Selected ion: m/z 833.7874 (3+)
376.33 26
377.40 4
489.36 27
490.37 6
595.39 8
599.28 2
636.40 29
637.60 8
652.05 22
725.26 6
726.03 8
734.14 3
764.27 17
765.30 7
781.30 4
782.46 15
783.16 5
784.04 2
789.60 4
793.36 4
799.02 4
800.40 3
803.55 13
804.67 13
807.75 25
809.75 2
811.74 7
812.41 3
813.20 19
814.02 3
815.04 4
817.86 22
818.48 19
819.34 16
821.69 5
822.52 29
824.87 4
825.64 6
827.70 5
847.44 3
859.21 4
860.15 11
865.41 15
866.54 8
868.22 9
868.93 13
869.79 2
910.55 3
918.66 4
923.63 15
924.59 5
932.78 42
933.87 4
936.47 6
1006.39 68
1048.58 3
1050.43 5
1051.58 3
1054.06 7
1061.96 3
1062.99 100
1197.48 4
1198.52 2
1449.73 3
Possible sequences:
  [+229.1629]-HILYGC[+57.0215]SEIFNATQFIK[+229.1629]: 99%
Modifications: a TMT 6/10/11-plex tag on the N-terminus, carbamidomethylation on C6 and a TMT 6/10/11-plex tag on K17
Calculated monoisotopic mass: 2498.3397 Da
Error: +0.2 ppm
Protein: Sec1 family domain-containing protein 1 (Scfd1, Q8BRF7)
Protein's organism: Mus musculus
Observed mass: 2498.340 Da
Labelled peaks: 376.33 y1 | 489.36 y2 | 636.40 y3 | 865.41 y5 | 936.47 y6 | 1050.43 y7 | 1197.48 y8 | 599.28 y8++ | 813.20 b5 | 595.39 b8++ | 652.05 b9++ | 1449.73 b10 | 725.26 b10++ | 782.46 b11++ | 817.86 b12++ | 868.93 b13++ | 932.78 b14++ | 1006.39 b15++ | 1062.99 b16++ | 847.44 y5-H2O | 923.63 b14-H2O++ | 764.27 y4 or y11++ | 377.40 y1 isotope | 490.37 y2 isotope | 637.60 y3 isotope | 814.02 b5 isotope | 866.54 y5 isotope | 1051.58 y7 isotope | 1198.52 y8 isotope

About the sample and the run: The sample analysed here came from Mus musculus. Proteins were digested with trypsin. Method used for fragmentation: CID. Fragments were measured at unit resolution, so match them within 0.5 m/z.